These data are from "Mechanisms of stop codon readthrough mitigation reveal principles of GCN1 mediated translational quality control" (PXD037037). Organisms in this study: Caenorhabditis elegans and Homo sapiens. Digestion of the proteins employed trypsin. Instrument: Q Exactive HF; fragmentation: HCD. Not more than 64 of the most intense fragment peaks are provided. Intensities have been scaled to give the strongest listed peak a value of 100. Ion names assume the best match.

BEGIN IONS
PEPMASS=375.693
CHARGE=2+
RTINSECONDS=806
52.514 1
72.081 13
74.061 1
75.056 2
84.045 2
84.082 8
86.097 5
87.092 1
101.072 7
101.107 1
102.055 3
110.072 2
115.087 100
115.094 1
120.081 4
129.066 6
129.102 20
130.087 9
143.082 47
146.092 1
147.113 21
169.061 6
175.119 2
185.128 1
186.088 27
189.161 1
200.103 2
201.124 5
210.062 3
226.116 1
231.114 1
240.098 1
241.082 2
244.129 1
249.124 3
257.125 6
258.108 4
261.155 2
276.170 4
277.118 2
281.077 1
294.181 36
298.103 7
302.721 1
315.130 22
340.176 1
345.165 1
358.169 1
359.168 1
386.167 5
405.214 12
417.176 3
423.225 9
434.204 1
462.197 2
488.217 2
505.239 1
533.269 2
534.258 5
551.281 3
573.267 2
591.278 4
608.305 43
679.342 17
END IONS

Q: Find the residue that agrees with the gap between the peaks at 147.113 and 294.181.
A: The distance between the peaks is 147.068, which fits the residue mass of phenylalanine (F), 147.068.

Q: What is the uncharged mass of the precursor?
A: Applying (m/z − 1.00728) × 2 yields 749.371 Da.

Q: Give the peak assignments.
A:
147.11	y1
294.18	y2
423.23	y3
551.28	y4
608.31	y5
679.34	y6
340.18	y6++
143.08	b2
200.10	b3
129.10	y1-H2O
130.09	y1-NH3
276.17	y2-H2O
405.21	y3-H2O
533.27	y4-H2O
534.26	y4-NH3
591.28	y5-NH3
115.09	a2
129.07	internal AG
186.09	internal GQ
240.10	internal QE-H2O
249.12	internal EF-CO
257.13	internal AGQ
258.11	internal QE
277.12	internal EF
315.13	internal GQE
386.17	internal AGQE
462.20	internal GQEF
84.05	immonium E-H2O
84.08	immonium K-NH3
101.07	immonium Q
101.11	immonium K
102.06	immonium E
120.08	immonium F

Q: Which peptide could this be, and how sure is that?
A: AAGQEFK 99%